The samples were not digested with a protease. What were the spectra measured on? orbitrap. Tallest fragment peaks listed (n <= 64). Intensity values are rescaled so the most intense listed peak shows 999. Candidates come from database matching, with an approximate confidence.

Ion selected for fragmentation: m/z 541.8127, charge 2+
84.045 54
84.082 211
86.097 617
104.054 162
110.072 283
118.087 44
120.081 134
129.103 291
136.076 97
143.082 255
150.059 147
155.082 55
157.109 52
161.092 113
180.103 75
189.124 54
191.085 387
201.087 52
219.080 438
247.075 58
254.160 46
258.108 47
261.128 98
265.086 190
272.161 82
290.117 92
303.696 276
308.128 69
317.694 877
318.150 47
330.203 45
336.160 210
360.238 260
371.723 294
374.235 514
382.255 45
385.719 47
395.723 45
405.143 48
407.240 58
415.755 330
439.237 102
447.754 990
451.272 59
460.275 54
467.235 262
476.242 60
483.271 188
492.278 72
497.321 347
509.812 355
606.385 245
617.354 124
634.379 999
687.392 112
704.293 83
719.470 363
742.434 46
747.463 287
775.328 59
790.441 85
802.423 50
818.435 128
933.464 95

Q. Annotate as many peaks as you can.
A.
* 86.097 = imm L/I
* 104.054 = imm M
* 110.072 = imm H
* 118.087 = y1
* 189.124 = y2
* 191.085 = M[Oxidation]A-CO internal
* 219.080 = M[Oxidation]A internal
* 261.128 = IM[Oxidation] internal
* 272.161 = y3-CH4SO
* 317.694 = b5 2+
* 318.150 = y3-H2O
* 336.160 = y3
* 374.235 = b6 2+
* 439.237 = b7-NH3 2+
* 447.754 = b7 2+
* 483.271 = b8 2+
* 497.321 = b4
* 509.812 = precursor-CH4SO 2+
* 606.385 = a5
* 617.354 = b5-NH3
* 634.379 = b5
* 719.470 = a6
* 747.463 = b6

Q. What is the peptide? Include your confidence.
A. RLLNHIM[Oxidation]AV
Reliability: 99%

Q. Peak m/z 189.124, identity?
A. That peak, m/z 189.124, is y2: the last 2 residues (AV), charge 1+.